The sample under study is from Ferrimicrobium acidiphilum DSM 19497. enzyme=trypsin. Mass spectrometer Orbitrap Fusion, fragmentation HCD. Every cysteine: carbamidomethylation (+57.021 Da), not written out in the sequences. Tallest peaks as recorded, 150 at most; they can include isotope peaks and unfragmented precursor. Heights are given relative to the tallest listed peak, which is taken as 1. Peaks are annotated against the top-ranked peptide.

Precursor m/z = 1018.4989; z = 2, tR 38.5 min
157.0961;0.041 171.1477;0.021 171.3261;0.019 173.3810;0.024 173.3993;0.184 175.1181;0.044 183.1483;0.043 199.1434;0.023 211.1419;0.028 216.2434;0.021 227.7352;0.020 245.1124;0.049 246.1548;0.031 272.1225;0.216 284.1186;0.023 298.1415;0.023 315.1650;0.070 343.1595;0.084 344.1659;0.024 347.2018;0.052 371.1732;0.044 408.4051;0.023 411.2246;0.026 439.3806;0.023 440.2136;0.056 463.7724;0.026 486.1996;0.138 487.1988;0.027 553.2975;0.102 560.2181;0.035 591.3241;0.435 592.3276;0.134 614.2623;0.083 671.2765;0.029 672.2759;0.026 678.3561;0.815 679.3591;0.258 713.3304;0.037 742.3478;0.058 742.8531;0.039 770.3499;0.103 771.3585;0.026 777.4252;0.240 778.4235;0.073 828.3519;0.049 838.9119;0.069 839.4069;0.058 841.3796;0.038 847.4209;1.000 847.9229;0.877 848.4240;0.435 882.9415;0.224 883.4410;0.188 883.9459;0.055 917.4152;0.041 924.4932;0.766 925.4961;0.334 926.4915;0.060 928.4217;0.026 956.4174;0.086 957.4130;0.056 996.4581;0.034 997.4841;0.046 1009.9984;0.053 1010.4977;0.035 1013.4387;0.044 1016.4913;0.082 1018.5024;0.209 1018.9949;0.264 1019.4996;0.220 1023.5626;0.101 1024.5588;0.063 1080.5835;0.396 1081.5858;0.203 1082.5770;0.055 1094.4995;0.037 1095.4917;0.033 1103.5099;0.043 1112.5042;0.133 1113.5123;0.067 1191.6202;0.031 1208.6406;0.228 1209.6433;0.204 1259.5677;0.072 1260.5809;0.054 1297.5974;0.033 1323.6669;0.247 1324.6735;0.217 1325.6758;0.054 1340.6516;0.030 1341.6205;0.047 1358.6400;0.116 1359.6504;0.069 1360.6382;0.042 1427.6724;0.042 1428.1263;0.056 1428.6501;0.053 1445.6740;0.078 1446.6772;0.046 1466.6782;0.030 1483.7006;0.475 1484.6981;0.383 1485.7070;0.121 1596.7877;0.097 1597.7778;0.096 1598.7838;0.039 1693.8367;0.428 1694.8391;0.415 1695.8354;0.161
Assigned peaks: 175.12 is y1 +R; 246.15 is y2 +A; 347.20 is y3 +T; 591.32 is y5 +PF; 678.36 is y6 +S; 777.43 is y7 +V; 924.49 is y8 +F; 1023.56 is y9 +V; 1080.58 is y10 +G; 1208.64 is y11 +Q; 1323.67 is y12 +D; 1483.70 is y13 +C; 742.35 is y13 2+; 1596.79 is y14 +I; 1693.84 is y15 +P; 847.42 is y15 2+; 882.94 is y16 2+ +A; 157.10 is b2 +GV; 272.12 is b3 +D; 343.16 is b4 +A; 440.21 is b5 +P; 553.30 is b6 +I; 713.33 is b7 +C; 828.35 is b8 +D; 956.42 is b9 +Q; 1013.44 is b10 +G; 1112.50 is b11 +V; 1259.57 is b12 +F; 1358.64 is b13 +V; 1445.67 is b14 +S; 1191.62 is y11-NH3; 1466.68 is y13-NH3; 838.91 is y15-NH3 2+; 1094.50 is b11-H2O; 1341.62 is b13-NH3; 1427.67 is b14-H2O; 1428.65 is b14-NH3; 315.17 is a4; 928.42 is a9; 1018.50 is precursor 2+; 183.15 is internal PI-CO; 211.14 is internal PI; 371.17 is internal PIC; 486.20 is internal PICD; 614.26 is internal PICDQ; 671.28 is internal PICDQG; 344.17 is b4 M+1; 487.20 is internal PICD M+1; 592.33 is y5 M+1; 679.36 is y6 M+1; 742.85 is y13 2+ M+1; 778.42 is y7 M+1; 839.41 is y15-NH3 2+ M+1; 847.92 is y15 2+ M+1; 848.42 is y15 2+ M+2; 883.44 is y16 2+ M+1; 883.95 is y16 2+ M+2; 925.50 is y8 M+1; 926.49 is y8 M+2; 957.41 is b9 M+1; 1024.56 is y9 M+1; 1081.59 is y10 M+1; 1113.51 is b11 M+1; 1209.64 is y11 M+1; 1260.58 is b12 M+1; 1324.67 is y12 M+1; 1325.68 is y12 M+2; 1359.65 is b13 M+1; 1446.68 is b14 M+1; 1484.70 is y13 M+1; 1485.71 is y13 M+2; 1597.78 is y14 M+1; 1598.78 is y14 M+2; 1694.84 is y15 M+1; 1695.84 is y15 M+2
Assignment: GVDAPICDQGVFVSPFTAR [99%]
PTMs: only the fixed ones; Precursor mass error: -0.0 ppm; Cleavages seen: 16 of 18; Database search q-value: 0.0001; Protein: DUF4232 domain-containing protein (FEAC_30090, A0A0D8FQ44); Position in protein: 208-226; Residues whose order the peaks leave open: G1-V2, P15-F16